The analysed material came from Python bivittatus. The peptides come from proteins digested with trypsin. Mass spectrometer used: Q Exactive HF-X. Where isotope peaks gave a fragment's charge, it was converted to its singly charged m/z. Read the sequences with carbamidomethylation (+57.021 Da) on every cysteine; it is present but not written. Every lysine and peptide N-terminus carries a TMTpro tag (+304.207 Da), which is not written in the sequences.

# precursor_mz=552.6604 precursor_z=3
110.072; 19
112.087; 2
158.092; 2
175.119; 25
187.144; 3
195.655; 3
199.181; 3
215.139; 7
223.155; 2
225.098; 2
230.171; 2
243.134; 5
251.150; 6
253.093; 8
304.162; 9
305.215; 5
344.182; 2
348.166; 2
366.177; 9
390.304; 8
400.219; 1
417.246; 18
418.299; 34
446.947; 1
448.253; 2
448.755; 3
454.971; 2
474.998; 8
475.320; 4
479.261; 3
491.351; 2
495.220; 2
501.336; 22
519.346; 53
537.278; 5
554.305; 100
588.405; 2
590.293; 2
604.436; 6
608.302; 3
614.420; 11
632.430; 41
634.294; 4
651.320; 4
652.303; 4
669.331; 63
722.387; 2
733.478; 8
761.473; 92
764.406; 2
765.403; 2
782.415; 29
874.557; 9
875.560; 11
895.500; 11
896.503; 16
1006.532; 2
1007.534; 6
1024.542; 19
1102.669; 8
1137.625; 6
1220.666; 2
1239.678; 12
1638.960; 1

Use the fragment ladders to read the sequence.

The uncharged mass of the precursor at m/z 552.6604 (3+) is 1654.959 Da.

With water plus a proton (19.018) as the starting point, the y ladder from the C-terminus reads:
y1 175.119: +156.101 = R
y2 304.162: +129.043 = E
y3 417.246: +113.084 = L/I
y4 554.305: +137.059 = H
y5 669.331: +115.026 = D
y6 782.415: +113.084 = L/I
y7 895.500: +113.085 = L/I
y8 1024.542: +129.042 = E
y9 1137.625: +113.083 = L/I
MH+ exceeds the last y ion by 518.34, corresponding to a mass that would fit L/I + T, after taking off the terminal +304.21

b series | from N-terminus | start H+ (1.007):
b1 418.299: +417.292 = L/I with the terminal +304.21
b2 519.346: +101.047 = T
b3 632.430: +113.084 = L/I
b4 761.473: +129.043 = E
b5 874.557: +113.084 = L/I
b7 1102.669: +228.112 = a mass that would fit D + L/I, or E + V, or M + P

The matched peptide is ITLELLDHLER, calculated mass 1654.958 Da. Caveat: nothing in these steps tells L from I.

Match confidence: 99%
What each peak is: 554.305 -> y4 | 761.473 -> b4 | 669.331 -> y5 | 519.346 -> b2 | 632.430 -> b3 | 418.299 -> b1 | 782.415 -> y6 | 175.119 -> y1 | 501.336 -> b2-H2O | 1024.542 -> y8 | 110.072 -> immonium H | 417.246 -> y3 | 614.420 -> b3-H2O | 895.500 -> y7 | 304.162 -> y2 | 874.557 -> b5 | 366.177 -> internal LDH | 253.093 -> internal DH | 733.478 -> a4 | 390.304 -> a1 | 1102.669 -> b7 | 215.139 -> internal TL | 1137.625 -> y9 | 604.436 -> a3 | 251.150 -> internal HL | 305.215 -> tag ion | 243.134 -> internal LE | 537.278 -> y4-NH3 | 651.320 -> y5-H2O | 652.303 -> y5-NH3 | 187.144 -> internal TL-CO | 479.261 -> internal LLDH | 223.155 -> internal HL-CO | 495.220 -> internal DHLE | 225.098 -> internal DH-CO | 1006.532 -> y8-H2O | 344.182 -> internal TLE | 1220.666 -> y10-H2O | 764.406 -> y6-H2O | 158.092 -> y1-NH3 | 448.253 -> y7²⁺ | 491.351 -> a2 | 112.087 -> immonium R-NH3 | 400.219 -> y3-NH3